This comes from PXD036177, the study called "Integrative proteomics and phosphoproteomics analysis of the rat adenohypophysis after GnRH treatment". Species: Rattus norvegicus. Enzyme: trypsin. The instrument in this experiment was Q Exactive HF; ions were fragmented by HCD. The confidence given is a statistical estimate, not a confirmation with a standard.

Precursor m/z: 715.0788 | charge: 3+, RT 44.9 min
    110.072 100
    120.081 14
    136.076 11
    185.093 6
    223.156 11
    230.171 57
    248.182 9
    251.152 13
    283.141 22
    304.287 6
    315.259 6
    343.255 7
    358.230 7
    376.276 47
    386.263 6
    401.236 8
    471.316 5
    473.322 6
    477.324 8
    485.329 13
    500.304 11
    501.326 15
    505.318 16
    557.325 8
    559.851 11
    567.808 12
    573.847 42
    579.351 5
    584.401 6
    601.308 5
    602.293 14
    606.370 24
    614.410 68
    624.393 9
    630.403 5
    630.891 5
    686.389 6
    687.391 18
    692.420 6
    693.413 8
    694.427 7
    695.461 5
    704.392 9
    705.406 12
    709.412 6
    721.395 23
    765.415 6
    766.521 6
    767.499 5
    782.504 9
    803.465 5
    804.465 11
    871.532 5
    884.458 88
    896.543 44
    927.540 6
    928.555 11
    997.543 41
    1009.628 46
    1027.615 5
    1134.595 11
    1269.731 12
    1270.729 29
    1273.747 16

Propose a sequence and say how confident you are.
[TMT6plex]-ISAIPANIHIYDTEK[TMT6plex]
Estimated confidence: 0.99

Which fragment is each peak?
110.07 = H immonium, 136.08 = Y immonium, 223.16 = int IH-CO, 230.17 = cleaved tag, 251.15 = int IH, 283.14 = int PAN, 315.26 = a1, 343.26 = b1, 376.28 = y1, 501.33 = b3, 505.32 = y2, 567.81 = y7²⁺, 573.85 = b9²⁺, 606.37 = y3, 614.41 = b4, 721.40 = y4, 765.42 = y11²⁺, 782.50 = b6, 884.46 = y5, 896.54 = b7, 997.54 = y6, 1009.63 = b8, 1134.60 = y7

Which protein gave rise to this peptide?
Glycylpeptide N-tetradecanoyltransferase 1 (Nmt1, Q8K1Q0), residues 226 to 240.